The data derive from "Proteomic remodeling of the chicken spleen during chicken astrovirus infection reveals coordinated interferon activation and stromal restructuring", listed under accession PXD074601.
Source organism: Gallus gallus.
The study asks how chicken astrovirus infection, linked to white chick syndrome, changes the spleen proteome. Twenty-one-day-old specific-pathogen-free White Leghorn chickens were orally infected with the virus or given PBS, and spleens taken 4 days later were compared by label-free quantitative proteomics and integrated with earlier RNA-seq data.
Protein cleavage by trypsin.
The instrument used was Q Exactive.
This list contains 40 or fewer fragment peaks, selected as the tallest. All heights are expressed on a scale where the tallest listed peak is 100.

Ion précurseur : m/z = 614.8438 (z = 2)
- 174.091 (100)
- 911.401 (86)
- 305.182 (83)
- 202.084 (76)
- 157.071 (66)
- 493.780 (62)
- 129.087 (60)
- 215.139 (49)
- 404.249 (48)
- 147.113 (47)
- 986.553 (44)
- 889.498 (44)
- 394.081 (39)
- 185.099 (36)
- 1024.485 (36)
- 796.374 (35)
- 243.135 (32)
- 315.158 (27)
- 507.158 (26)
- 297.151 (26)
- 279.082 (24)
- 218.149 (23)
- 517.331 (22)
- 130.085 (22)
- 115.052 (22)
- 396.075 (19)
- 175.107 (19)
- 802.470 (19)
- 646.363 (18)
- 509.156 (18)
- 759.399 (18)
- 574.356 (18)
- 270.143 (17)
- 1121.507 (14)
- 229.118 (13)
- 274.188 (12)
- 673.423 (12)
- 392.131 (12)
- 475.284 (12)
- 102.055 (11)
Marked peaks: 102.055 immonium E | 130.085 y1-NH3 | 147.113 y1 | 215.139 a2 | 243.135 b2 | 475.284 y4 | 493.780 y9 2+ | 574.356 y5 | 673.423 y6 | 802.470 y7 | 889.498 y8 | 986.553 y9
Matches:
1) IEPSEVVQSLK (prob. 99%)
Modified residues: none; Molecular formula: C54H93N13O19; Error: +1.6 ppm; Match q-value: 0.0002